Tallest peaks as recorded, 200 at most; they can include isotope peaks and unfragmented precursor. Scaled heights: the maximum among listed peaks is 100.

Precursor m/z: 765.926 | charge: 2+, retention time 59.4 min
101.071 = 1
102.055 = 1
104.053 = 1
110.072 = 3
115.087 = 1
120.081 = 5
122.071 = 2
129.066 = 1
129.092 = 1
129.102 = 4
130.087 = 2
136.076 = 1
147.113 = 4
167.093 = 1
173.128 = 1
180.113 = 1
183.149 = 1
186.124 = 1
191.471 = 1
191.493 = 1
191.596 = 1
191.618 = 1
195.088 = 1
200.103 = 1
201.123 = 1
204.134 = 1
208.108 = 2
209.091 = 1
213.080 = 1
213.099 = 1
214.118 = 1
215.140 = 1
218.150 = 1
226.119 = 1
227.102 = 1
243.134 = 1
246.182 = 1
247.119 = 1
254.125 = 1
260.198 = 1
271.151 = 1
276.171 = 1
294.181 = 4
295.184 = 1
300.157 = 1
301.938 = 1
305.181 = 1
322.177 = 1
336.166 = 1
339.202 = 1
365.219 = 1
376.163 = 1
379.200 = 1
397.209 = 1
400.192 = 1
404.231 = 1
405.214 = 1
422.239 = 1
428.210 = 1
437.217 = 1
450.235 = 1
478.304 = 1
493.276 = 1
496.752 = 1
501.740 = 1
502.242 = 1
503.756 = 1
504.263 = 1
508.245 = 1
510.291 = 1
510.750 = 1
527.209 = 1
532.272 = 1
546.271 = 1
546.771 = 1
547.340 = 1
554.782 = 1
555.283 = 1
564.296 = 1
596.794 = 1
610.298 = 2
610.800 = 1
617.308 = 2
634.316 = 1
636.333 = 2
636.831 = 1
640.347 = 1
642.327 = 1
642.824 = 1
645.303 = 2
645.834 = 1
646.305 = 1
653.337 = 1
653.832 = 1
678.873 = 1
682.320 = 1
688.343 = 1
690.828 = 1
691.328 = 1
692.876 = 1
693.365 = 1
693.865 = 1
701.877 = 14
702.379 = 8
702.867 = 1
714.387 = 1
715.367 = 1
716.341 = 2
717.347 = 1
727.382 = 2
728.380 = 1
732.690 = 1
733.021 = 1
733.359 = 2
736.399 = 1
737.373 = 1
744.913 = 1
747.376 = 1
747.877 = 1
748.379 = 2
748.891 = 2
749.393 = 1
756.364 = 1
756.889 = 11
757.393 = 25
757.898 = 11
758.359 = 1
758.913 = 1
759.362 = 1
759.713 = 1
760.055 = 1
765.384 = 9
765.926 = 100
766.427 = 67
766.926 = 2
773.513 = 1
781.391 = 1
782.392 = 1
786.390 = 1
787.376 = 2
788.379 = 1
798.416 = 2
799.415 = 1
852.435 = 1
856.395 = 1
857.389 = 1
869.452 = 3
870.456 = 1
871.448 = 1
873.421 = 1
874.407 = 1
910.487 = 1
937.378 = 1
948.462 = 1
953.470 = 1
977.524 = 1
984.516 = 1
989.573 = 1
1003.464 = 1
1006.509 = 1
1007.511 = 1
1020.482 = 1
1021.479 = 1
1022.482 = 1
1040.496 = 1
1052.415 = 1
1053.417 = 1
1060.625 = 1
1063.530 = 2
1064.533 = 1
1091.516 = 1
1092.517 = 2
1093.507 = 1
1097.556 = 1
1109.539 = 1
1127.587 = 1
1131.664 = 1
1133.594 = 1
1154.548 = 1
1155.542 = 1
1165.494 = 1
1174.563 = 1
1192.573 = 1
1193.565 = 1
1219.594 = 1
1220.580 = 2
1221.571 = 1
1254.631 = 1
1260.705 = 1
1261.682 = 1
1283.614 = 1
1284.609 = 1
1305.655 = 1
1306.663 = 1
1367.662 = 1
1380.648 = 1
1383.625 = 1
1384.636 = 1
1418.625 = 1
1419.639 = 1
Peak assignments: E immonium 102.06, M immonium 104.05, y1-H2O 129.10, y1-NH3 130.09, y1 147.11, b2-NH3 254.13, y2 260.20, b2 271.15, b3 400.19, y4 547.34, b11++ 636.33, b11++ 13C 636.83, b12++ 692.88, parent++ 765.93, parent++ 13C 766.43, parent++ 13C2 766.93, y6 773.51, b9 984.52, y9 1060.63, b10-H2O 1097.56, y10 1131.66, b11-NH3 1254.63, y11 1260.71
Interpretation: NREAASELLMRLK (0.90)
Elemental formula: C64H115N21O20S; Intensity explained: 49%; Backbone bonds with an ion: 7 of 12; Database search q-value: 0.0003; Protein match: Spectrin beta chain, non-erythrocytic 1 (Sptbn1, Q62261); Location: 1260-1272; Order not shown by the fragments: N1-R2, A5-E7, M10-R11

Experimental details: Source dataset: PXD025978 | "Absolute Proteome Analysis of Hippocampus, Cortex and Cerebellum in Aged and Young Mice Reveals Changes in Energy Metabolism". This sample is of Mus musculus origin. Sample details: strain: C57BL/10J; extract: SDS lysate, MED FASP LysC and trypsin digest. Digestion: trypsin. The instrument in this experiment was Q Exactive HF; ions were fragmented by HCD.